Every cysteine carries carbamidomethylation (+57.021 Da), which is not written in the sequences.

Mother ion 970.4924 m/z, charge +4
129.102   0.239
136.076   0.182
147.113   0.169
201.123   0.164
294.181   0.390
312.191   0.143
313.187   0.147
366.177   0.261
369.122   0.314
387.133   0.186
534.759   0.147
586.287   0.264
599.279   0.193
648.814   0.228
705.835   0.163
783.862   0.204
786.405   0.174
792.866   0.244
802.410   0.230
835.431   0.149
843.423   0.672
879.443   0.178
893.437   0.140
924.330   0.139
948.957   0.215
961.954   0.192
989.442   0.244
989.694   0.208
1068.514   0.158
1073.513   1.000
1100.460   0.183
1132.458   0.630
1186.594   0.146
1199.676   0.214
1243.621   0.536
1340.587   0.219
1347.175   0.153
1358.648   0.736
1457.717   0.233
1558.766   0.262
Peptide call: EVHHKNWHEVNSSPSKPTILTVDGLTEGSLYEFK
Confidence: 0.99
Elemental formula: C174H264N46O55 | Bonds covered: 18 of 33 | Organism: Homo sapiens | Neutral mass: 3877.940 Da | Residues whose order the peaks leave open: E1-H3, H4-H8, P14-K16, P17-L20, T26-E27, S29-L30, Y31-E32
Peak annotations: 129.102 (y1-H2O), 136.076 (Imm-Y), 147.113 (y1), 201.123 (a2), 294.181 (y2), 312.191 (internal-PTI), 313.187 (internal-PSK), 366.177 (b3), 534.759 (b8++), 586.287 (y4), 599.279 (b9++), 648.814 (b10++), 705.835 (b11++), 783.862 (b13-H2O++), 786.405 (y6), 792.866 (b13++), 843.423 (y7), 879.443 (b23+++), 948.957 (b16++), 1068.514 (b8), 1073.513 (y9), 1186.594 (y10), 1243.621 (y11), 1347.175 (b24++), 1358.648 (y12), 1457.717 (y13), 1558.766 (y14)

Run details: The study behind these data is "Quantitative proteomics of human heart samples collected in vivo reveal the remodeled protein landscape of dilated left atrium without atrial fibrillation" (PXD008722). The sample comes from Homo sapiens. Conditions of this sample: material: right atrium biopsy; clinical group: mitral valve regurgitation; fraction: 1. Cleaved with trypsin. Fragment spectra were generated by HCD and measured on Q Exactive.